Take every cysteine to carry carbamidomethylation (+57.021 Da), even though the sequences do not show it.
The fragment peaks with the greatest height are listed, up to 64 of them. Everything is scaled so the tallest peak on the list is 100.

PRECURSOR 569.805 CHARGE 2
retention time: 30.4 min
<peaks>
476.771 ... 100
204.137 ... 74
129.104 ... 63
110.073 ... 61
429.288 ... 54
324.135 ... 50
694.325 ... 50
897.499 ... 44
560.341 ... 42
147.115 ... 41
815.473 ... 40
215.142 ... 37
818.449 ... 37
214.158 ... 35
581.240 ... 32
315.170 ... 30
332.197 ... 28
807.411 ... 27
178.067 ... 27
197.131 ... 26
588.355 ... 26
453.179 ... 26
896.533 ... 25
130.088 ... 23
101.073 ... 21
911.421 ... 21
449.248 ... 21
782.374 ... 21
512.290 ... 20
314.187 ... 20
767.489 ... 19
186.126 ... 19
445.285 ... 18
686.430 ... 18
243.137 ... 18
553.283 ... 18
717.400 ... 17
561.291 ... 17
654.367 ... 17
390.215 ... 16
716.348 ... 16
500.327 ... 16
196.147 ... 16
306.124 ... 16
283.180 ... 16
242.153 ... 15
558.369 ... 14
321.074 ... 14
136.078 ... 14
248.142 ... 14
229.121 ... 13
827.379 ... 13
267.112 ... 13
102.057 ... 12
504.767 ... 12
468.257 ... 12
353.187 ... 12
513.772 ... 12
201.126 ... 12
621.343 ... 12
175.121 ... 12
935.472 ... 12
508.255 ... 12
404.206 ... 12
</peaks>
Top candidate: DAHEQLLQGK (very strong)
Modified residues: none; Formula: C48H79N15O17; Matched intensity: 54%; Cleavages seen: 9 of 9; From protein: histidine kinase (kdpD, A0A1D2KNF9); Protein's organism: Brochothrix thermosphacta; Precursor neutral mass: 1137.595 Da
Ion assignments:
<peaks>
476.771 ... 100 <y8++>
204.137 ... 74 <y2>
129.104 ... 63 <y1-H2O>
110.073 ... 61 <H immonium>
429.288 ... 54 <unknown>
324.135 ... 50 <b3>
694.325 ... 50 <b6>
897.499 ... 44 <unknown>
560.341 ... 42 <unknown>
147.115 ... 41 <y1>
815.473 ... 40 <y7>
215.142 ... 37 <unknown>
818.449 ... 37 <unknown>
214.158 ... 35 <unknown>
581.240 ... 32 <b5>
315.170 ... 30 <y3-NH3>
332.197 ... 28 <y3>
807.411 ... 27 <b7>
178.067 ... 27 <unknown>
197.131 ... 26 <unknown>
588.355 ... 26 <unknown>
453.179 ... 26 <b4>
896.533 ... 25 <unknown>
130.088 ... 23 <y1-NH3>
101.073 ... 21 <Q immonium>
911.421 ... 21 <unknown>
449.248 ... 21 <unknown>
782.374 ... 21 <unknown>
512.290 ... 20 <y9++>
314.187 ... 20 <y3-H2O>
767.489 ... 19 <unknown>
186.126 ... 19 <y2-H2O>
445.285 ... 18 <y4>
686.430 ... 18 <y6>
243.137 ... 18 <unknown>
553.283 ... 18 <unknown>
717.400 ... 17 <unknown>
561.291 ... 17 <p-NH3++>
654.367 ... 17 <unknown>
390.215 ... 16 <unknown>
716.348 ... 16 <unknown>
500.327 ... 16 <unknown>
196.147 ... 16 <unknown>
306.124 ... 16 <b3-H2O>
283.180 ... 16 <unknown>
242.153 ... 15 <unknown>
558.369 ... 14 <y5>
321.074 ... 14 <unknown>
136.078 ... 14 <unknown>
248.142 ... 14 <unknown>
229.121 ... 13 <unknown>
827.379 ... 13 <unknown>
267.112 ... 13 <internal HE>
102.057 ... 12 <E immonium>
504.767 ... 12 <unknown>
468.257 ... 12 <y8-NH3++>
353.187 ... 12 <unknown>
513.772 ... 12 <unknown>
201.126 ... 12 <unknown>
621.343 ... 12 <unknown>
175.121 ... 12 <unknown>
935.472 ... 12 <b8>
508.255 ... 12 <internal HEQL>
404.206 ... 12 <b7++>
</peaks>
Looks chimeric with: QIEGPLAPGKK (2+), giving b2 242.153, y4 429.288, y5 500.327, y8 767.489, y9 896.533

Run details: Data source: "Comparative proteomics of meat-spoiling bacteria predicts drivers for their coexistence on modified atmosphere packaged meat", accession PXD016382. Conditions of this sample: material: bacterial cells; medium: meat simulation medium; time: exponential growth phase. The protein sample was treated with trypsin for digestion. Recorded with HCD fragmentation (instrument: Q Exactive HF-X).